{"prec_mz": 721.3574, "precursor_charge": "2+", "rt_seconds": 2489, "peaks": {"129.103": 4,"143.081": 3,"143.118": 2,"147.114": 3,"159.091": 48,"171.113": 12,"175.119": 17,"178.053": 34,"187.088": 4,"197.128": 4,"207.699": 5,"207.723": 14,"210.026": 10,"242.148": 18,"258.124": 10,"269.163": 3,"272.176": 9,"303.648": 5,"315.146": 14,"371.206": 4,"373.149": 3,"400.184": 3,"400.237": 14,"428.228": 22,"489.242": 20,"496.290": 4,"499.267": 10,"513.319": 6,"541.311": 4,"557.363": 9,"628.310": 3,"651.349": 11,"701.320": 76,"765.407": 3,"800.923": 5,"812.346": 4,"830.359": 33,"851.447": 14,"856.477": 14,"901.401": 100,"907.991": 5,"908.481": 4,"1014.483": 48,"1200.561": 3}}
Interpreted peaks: y1 +R = 175.119 | y4 +NAE = 489.242 | y6 +PD = 701.320 | y7 +E = 830.359 | y8 +A = 901.401 | y9 +L = 1014.483 | y10 +W = 1200.561 | b2 +LG = 171.113 | b3 +A = 242.148 | b4 +W = 428.228 | b5 +L = 541.311 | y7-H2O = 812.346 | a2 = 143.118 | a5 = 513.319 | int(AW) = 258.124 | int(GAW) = 315.146 | int(AWL) = 371.206 | W immonium = 159.091
Peptide: LGAWLAEPDNAER, 0.99
Elemental formula: C63H96N18O21
Monoisotopic mass: 1440.6997 Da
Error: +0.3 ppm
Matched intensity: 69%
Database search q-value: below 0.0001
Source protein: DUF445 domain-containing protein (RAM_02160, A0A9R0U5V5)
Location: 138-150
Species: Amycolatopsis mediterranei
Order taken from the database: L1-G2, P8-D9, N10-E12

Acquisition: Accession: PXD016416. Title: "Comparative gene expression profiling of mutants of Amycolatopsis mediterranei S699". Organism: Amycolatopsis mediterranei S699. Recorded for this sample: material: cells. The peptides come from proteins digested with trypsin. The mass spectrometer was Q Exactive.